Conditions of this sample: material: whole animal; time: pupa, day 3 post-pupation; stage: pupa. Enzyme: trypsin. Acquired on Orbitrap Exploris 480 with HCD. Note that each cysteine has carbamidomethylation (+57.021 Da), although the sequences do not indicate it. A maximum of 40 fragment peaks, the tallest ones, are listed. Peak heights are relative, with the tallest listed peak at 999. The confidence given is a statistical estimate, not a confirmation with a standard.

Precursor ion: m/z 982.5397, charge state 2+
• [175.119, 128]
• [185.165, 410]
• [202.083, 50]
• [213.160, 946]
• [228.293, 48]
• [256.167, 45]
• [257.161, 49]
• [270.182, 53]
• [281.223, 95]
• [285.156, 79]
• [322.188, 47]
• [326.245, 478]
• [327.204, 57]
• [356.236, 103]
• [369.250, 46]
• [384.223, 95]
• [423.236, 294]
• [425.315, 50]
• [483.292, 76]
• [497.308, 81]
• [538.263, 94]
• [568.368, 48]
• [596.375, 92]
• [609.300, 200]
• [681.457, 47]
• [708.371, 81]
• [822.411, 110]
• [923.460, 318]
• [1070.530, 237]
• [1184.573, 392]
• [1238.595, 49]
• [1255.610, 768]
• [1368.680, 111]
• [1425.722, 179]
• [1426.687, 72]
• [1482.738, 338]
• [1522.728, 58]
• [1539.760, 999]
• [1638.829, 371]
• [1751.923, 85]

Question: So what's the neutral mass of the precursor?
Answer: By the relation M = (m/z − 1.00728) × 2, M is 1963.065 Da.

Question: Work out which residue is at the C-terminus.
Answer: Arginine (R).

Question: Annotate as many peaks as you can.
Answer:
175.119  y1
322.188  y2
423.236  y3
538.263  y4
609.300  y5
708.371  y6
822.411  y7
923.460  y8
1070.530  y9
1184.573  y10
1255.610  y11
1425.722  y13
1482.738  y14
1539.760  y15
1638.829  y16
1751.923  y17
213.160  b2
326.245  b3
425.315  b4
596.375  b7
1238.595  y11-NH3
1522.728  y15-NH3
185.165  a2
270.182  int. IVG
285.156  int. NVA
327.204  int. IVGG

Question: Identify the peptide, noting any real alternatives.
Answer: VLIVGGGIANFTNVADTFR [secure, 99%]

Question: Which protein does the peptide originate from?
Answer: ATP-citrate synthase (A0A8R2R5N8), residues 337 to 355.

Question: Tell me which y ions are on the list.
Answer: y1, y2, y3, y4, y5, y6, y7, y8, y9, y10, y11, y13, y14, y15, y16 and y17.